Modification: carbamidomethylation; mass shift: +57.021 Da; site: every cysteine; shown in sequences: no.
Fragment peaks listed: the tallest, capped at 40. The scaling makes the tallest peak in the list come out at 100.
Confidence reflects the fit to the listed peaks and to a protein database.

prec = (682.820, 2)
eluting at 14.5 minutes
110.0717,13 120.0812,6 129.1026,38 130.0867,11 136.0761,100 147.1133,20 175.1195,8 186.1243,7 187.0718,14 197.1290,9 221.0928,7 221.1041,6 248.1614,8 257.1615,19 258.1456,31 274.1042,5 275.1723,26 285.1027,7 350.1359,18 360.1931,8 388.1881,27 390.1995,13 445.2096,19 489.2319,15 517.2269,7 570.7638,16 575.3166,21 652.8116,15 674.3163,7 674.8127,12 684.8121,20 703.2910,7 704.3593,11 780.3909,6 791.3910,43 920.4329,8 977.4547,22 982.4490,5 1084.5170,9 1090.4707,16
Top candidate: [-17.0265]-QLYGESEGKDQK
Posterior probability: 0.99
Calculated mass: 1363.6256 Da
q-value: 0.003
Observed mass: 1363.625 Da
Ions assigned: y1 = 147.11 | y2 = 275.17 | y3 = 390.20 | y5 = 575.32 | y6 = 704.36 | y7 = 791.39 | y8 = 920.43 | y9 = 977.45 | y9 2+ = 489.23 | y10 2+ = 570.76 | b3 = 388.19 | b4 = 445.21 | b10 = 1090.47 | y1-H2O = 129.10 | y1-NH3 = 130.09 | y2-H2O = 257.16 | y2-NH3 = 258.15 | a2 = 197.13 | a3 = 360.19 | GK internal = 186.12 | GE internal = 187.07 | YG internal = 221.09 | GES internal = 274.10 | YGE internal = 350.14 | Imm-Y = 136.08

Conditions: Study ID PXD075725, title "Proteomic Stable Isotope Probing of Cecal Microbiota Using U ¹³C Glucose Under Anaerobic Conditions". Conditions of this sample: organism: mouse cecal microbiota; treatment: 100% U-13C glucose labelling; medium: deoxygenated M9 medium with 0.3 g/L sodium thioglycolate; setting: anaerobic incubation. The peptides result from digestion with trypsin. The instrument in this experiment was Orbitrap Fusion Lumos; ions were fragmented by HCD.